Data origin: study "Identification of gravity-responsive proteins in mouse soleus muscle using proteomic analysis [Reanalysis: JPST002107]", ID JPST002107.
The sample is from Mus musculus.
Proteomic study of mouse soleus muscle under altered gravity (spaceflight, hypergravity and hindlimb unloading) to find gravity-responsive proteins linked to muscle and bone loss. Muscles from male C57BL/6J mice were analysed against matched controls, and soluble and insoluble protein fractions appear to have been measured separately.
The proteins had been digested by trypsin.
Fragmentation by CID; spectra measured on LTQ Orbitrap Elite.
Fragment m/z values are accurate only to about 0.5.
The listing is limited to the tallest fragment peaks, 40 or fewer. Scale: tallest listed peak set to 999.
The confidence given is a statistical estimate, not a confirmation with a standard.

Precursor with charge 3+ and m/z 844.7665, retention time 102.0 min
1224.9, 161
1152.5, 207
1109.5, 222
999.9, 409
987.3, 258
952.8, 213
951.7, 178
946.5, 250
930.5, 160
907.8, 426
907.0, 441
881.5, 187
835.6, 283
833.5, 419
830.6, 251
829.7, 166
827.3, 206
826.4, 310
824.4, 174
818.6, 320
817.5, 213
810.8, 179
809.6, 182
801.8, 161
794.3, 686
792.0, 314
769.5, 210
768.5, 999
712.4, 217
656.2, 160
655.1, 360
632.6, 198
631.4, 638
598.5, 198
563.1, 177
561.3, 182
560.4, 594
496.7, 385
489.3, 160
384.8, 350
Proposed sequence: SGENFK[Carbamidomethyl]LLYDLADQLHAAVGASR
Chance of being right: 60%
Other contenders: [Carbamidomethyl]-SGENFKLLYDLADQLHAAVGASR (confidence 25%); SGE[Carbamidomethyl]NFKLLYDLADQLHAAVGASR (confidence 5%)
Taxon: Mus musculus; Neutral mass: 2531.278 Da
Assignments (best match): {"768.5": "y8", "794.3": "y15++", "631.4": "y7", "560.4": "y6", "907.0": "y17++", "833.5": "b7", "999.9": "y18++", "655.1": "y13++", "384.8": "y8++", "826.4": "b14++", "987.3": "b17++", "946.5": "b8", "1109.5": "b9", "712.4": "y14++", "817.5": "b14-H2O++", "769.5": "y8 isotope", "632.6": "y7 isotope", "598.5": "y12++", "881.5": "y9", "561.3": "y6 isotope", "951.7": "b16++", "563.1": "y11++", "1224.9": "b10", "489.3": "y5"}